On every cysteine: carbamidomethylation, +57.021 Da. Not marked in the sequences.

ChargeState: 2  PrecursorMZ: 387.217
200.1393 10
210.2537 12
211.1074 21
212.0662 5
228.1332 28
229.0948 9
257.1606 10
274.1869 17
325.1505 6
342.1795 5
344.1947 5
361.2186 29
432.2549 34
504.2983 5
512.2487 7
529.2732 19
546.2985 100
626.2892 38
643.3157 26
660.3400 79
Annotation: {"200.1393": "a2", "211.1074": "b2-NH3", "228.1332": "b2", "229.0948": "int. NN", "257.1606": "y2-NH3", "274.1869": "y2", "325.1505": "b3-NH3", "342.1795": "b3", "344.1947": "y3-NH3", "361.2186": "y3", "432.2549": "y4", "529.2732": "y5-NH3", "546.2985": "y5", "643.3157": "y6-NH3", "660.3400": "y6"}
Interpretation: LNNASVR, secure, 99%
PTMs: none | Formula: C31H56N12O11 | Share of listed intensity explained: 86% | Protein match: Photosystem II extrinsic protein U (psbU, P74765) | Observed mass: 772.419 Da | Peptide ends: one end was not made by the enzyme

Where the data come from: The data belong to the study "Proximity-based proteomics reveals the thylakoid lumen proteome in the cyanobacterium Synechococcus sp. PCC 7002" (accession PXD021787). The study's record names Synechococcus sp. and Picosynechococcus sp. PCC 7002. Recorded for this sample: strain: PCC 7002; material: cells; medium: A+ medium, 37 °C, continuous light; treatment: biotin-phenol 2.5 mM 30 min then H2O2 10 mM 1 min (APEX2 labelling); extract: streptavidin enrichment of biotinylated proteins, on-bead trypsin digest. Digestion protease: trypsin. Note that the instrument was Q Exactive HF-X. Note that fragments of known charge are reported as if singly charged.